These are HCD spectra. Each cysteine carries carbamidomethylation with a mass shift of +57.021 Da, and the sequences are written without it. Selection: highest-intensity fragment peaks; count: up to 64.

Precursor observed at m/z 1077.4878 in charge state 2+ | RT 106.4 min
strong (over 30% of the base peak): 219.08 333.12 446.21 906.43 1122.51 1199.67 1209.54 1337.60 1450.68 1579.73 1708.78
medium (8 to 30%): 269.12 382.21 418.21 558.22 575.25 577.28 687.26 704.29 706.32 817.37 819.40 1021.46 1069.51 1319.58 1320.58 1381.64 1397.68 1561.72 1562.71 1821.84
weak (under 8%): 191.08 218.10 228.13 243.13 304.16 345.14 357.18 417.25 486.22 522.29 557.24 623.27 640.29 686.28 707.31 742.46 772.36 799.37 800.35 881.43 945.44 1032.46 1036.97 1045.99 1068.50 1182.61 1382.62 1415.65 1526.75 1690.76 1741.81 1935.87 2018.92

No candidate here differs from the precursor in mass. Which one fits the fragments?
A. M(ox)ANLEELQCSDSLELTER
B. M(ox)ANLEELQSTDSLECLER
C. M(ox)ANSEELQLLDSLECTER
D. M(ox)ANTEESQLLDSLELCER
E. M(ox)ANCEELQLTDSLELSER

B. Matching the b and y ions to the spectrum gives 15 for A, 22 for B, 7 for C, 11 for D and 5 for E.

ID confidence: 99%
Peaks accounted for:
1209.54,y10
1337.60,y11
1450.68,y12
1579.73,y13
219.08,b2
1708.78,y14
906.43,y7
333.12,b3
1122.51,y9
446.21,b4
1320.58,y11-NH3
577.28,y4
706.32,y5
1021.46,y8
575.25,b5
704.29,b6
1821.84,y15
1319.58,y11-H2O
558.22,b5-NH3
817.37,b7
418.21,a4
687.26,b6-NH3
819.40,y6
1562.71,y13-NH3
382.21,b4-CH4SO
1561.72,y13-H2O
269.12,b3-CH4SO
800.35,b7-NH3
686.28,b6-H2O
304.16,y2
557.24,b5-H2O
1690.76,y14-H2O
640.29,b6-CH4SO
417.25,y3
228.13,internal NL
191.08,a2
945.44,b8
486.22,internal NLEE
243.13,internal LE
799.37,b7-H2O
881.43,b8-CH4SO
1032.46,b9
357.18,internal NLE